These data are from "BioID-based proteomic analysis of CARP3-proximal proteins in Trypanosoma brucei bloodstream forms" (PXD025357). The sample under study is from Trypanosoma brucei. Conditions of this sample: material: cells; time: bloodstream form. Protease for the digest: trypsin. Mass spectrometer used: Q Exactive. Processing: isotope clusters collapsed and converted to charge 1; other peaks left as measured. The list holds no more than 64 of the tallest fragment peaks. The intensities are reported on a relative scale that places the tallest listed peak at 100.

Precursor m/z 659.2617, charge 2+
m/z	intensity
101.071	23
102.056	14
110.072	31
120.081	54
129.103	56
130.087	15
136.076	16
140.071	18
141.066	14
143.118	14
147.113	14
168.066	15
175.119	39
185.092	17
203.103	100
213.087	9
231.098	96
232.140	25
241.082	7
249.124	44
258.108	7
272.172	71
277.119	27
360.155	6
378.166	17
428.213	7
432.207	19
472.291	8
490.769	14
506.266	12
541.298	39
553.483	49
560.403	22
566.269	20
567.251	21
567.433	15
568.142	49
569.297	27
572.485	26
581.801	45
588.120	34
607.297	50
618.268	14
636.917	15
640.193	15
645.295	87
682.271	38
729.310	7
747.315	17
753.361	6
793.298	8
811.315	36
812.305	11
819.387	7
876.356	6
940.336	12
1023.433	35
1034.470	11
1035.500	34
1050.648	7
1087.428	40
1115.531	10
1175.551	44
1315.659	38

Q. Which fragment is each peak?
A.
102.056 → imm(E)
120.081 → imm(F)
129.103 → y(1)-H2O+
130.087 → y(1)-NH3+
147.113 → y(1)+
203.103 → a(2)+
213.087 → b(2)-H2O+
231.098 → b(2)+
360.155 → b(3)-H2O+
378.166 → b(3)+
567.251 → y(5)+
682.271 → y(6)+
747.315 → y(7)-CH4SO+
793.298 → y(7)-H2O+
811.315 → y(7)+
876.356 → y(8)-CH4SO+
1023.433 → y(9)-CH4SO+
1087.428 → y(9)+

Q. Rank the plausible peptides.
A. TEFEEN[Deamidated]GSM[Oxidation]EK
ID confidence: 98%
Alternatives: none

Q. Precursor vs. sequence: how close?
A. Taking 659.2612 as the calculated m/z, the error equals +0.8 ppm.